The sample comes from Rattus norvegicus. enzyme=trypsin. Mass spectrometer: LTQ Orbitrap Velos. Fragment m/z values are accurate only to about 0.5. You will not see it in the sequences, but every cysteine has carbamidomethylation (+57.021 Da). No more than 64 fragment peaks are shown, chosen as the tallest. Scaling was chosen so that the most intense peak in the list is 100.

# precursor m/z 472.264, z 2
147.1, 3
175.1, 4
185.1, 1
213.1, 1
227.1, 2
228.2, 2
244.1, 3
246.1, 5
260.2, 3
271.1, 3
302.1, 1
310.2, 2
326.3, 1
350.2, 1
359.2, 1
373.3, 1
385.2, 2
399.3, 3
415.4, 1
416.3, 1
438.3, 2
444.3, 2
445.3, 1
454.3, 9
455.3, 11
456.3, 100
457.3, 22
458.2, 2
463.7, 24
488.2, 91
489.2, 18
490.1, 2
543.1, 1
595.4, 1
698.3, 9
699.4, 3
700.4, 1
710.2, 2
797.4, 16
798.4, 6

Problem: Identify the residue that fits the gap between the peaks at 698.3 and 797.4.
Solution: The step is 99.1; valine (V) has residue mass 99.1 and matches it.

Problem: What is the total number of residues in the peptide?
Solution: Residue count: 8.

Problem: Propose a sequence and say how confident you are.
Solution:
#1 SREDPLVK - almost certain

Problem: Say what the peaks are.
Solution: 147.1 is y1 | 246.1 is y2 | 456.3 is y4 | 244.1 is b2 | 488.2 is b4 | 698.3 is b6 | 797.4 is b7 | 399.3 is b7++ | 438.3 is y4-H2O | 457.3 is y4 isotope | 489.2 is b4 isotope | 699.4 is b6 isotope | 798.4 is b7 isotope

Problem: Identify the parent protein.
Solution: Guanine nucleotide-binding protein subunit gamma (Gngt1, A6K2B2), residues 48 to 55.

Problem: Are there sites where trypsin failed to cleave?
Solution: The enzyme failed to cut after R2, giving a count of 1.

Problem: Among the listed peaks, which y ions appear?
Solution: y1, y2 and y4.

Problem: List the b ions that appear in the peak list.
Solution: b2, b4, b6 and b7.